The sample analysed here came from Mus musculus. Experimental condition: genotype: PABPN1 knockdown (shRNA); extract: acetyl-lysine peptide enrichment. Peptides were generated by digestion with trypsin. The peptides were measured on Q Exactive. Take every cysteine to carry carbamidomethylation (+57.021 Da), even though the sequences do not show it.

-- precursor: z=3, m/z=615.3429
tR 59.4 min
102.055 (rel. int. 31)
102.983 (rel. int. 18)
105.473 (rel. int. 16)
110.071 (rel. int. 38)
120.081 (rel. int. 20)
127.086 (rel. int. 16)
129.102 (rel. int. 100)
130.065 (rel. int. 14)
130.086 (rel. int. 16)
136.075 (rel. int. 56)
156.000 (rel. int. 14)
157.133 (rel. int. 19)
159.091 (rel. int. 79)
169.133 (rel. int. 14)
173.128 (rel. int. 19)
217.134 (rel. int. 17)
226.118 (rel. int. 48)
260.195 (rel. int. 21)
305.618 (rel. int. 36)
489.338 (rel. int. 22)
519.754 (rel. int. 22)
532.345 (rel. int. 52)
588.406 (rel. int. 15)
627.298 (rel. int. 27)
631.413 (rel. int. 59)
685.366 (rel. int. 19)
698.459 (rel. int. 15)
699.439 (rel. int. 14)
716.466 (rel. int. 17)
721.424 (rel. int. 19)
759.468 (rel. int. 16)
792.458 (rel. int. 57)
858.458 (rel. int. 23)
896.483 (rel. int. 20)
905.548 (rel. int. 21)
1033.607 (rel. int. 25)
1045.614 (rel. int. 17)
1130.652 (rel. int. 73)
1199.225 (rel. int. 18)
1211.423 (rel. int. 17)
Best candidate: not identified
Neutral mass: 1843.007 Da